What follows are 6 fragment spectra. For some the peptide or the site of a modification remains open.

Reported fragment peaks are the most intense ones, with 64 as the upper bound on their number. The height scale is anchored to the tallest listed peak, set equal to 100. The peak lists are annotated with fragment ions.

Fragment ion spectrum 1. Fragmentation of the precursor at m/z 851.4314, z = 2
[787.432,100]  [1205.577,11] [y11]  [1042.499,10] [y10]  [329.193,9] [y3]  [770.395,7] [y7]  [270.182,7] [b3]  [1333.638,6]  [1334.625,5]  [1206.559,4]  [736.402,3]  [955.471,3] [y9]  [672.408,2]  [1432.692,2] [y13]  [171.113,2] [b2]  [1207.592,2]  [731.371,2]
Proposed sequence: VAVVQYSGQGQQQPGR - 90%
Calculated monoisotopic mass: 1700.8594 Da | Backbone bonds with an ion: 7 of 15

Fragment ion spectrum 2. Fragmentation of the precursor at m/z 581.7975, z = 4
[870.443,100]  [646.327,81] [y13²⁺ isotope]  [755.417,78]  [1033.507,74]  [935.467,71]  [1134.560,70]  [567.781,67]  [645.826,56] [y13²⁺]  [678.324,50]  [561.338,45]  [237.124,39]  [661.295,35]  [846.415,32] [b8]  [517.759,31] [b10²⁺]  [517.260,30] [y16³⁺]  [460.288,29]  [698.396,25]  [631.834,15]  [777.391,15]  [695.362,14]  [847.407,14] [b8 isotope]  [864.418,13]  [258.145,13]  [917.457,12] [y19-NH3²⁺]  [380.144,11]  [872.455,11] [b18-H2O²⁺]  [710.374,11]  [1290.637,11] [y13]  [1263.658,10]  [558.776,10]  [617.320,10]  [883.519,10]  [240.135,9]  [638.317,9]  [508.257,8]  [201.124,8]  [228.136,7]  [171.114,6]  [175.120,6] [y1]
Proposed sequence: SRTESITATSPASMVGGKPGSFR - 60%

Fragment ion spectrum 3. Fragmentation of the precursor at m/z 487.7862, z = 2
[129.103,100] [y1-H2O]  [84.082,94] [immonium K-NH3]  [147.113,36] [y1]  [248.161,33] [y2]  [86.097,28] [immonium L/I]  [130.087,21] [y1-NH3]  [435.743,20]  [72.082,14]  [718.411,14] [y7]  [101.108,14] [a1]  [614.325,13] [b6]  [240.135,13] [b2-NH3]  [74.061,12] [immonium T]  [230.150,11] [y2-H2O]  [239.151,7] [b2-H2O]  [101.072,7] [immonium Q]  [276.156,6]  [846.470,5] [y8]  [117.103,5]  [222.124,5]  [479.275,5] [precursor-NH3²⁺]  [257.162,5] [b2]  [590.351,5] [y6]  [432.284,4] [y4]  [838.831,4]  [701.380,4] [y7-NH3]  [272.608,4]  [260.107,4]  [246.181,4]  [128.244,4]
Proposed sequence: KQQASAITK - 99%
Calculated monoisotopic mass: 973.5556 Da | Backbone bonds with an ion: 7 of 8 | Protein's organism: Mus musculus

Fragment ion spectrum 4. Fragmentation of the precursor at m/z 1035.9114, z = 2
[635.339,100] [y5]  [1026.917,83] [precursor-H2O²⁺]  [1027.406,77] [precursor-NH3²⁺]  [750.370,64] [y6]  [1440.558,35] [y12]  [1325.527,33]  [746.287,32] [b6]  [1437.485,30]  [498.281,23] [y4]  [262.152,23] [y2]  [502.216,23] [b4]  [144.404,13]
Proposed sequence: KEEDEDESDEDDHHVSR - 90%
Calculated monoisotopic mass: 2069.8046 Da | Backbone bonds with an ion: 7 of 16 | Protein's organism: Mus musculus

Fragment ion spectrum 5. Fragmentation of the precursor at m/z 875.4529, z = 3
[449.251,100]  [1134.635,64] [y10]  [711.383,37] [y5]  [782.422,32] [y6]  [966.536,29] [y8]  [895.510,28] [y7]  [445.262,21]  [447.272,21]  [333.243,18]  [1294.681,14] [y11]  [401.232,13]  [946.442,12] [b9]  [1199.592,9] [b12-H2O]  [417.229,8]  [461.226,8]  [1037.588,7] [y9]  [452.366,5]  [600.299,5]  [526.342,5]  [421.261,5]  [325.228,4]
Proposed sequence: FGEGLLEAELASLC[Carbamidomethyl]PAAIAPYYLR - 90%
Calculated monoisotopic mass: 2623.3356 Da | Backbone bonds with an ion: 8 of 23 | Protein's organism: Mus musculus

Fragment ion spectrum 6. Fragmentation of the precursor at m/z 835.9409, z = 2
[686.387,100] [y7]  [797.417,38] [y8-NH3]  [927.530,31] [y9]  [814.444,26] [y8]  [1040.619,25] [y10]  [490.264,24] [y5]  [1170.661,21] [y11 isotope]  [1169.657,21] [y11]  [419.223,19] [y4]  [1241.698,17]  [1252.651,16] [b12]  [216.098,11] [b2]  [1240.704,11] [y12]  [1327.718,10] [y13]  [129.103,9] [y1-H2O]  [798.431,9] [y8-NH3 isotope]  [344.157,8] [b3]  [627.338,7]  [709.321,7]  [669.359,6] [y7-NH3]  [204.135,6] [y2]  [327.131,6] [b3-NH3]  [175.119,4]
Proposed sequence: TNQSAELIQPVATNGK - 99%
Calculated monoisotopic mass: 1669.8635 Da | Backbone bonds with an ion: 11 of 15 | Protein's organism: Mus musculus

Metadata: Sample source (organism): Mus musculus. The study asks how the chaperone HSC70 coordinates the COP9 signalosome and SCF ubiquitin ligase activities. Endogenous HSC70 was immunoprecipitated from unstressed mouse heart tissue, with non-specific rabbit IgG as the negative control, and the co-precipitated proteins were identified by mass spectrometry. Digest: trypsin. The mass spectrometer used for acquisition was Q Exactive.